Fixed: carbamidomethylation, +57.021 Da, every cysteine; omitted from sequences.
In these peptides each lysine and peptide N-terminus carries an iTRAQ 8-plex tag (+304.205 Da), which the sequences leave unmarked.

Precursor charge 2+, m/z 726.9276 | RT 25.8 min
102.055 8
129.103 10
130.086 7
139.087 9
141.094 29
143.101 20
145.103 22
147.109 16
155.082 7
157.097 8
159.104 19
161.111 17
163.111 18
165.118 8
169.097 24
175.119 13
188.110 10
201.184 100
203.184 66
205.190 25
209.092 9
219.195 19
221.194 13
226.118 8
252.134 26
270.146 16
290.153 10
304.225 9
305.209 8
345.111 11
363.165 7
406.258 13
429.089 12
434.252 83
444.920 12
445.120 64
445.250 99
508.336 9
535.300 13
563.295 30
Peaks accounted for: 508.336 (y2 +GK); 434.252 (b1 +E); 563.295 (b2 +E); 406.258 (a1); 535.300 (a2); 102.055 (Imm-E); 305.209 (whole tag)
Best candidate: EEPATLGK, probability 90%
Mods: only the fixed ones | Theoretical neutral mass: 1451.8445 Da | Precursor mass error: -2.7 ppm | Intensity explained: 18% | Cleavages seen: 3 of 7 | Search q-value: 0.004

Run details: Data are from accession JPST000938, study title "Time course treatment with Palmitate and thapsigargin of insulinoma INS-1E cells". Organism(s): Rattus rattus. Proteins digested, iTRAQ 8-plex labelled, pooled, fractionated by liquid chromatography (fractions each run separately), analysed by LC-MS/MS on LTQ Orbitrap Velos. Conditions of this sample: material: INS-1E insulinoma cells; strain: INS-1E. Digestion protease: trypsin. Spectra from LTQ Orbitrap Velos, fragmentation method HCD.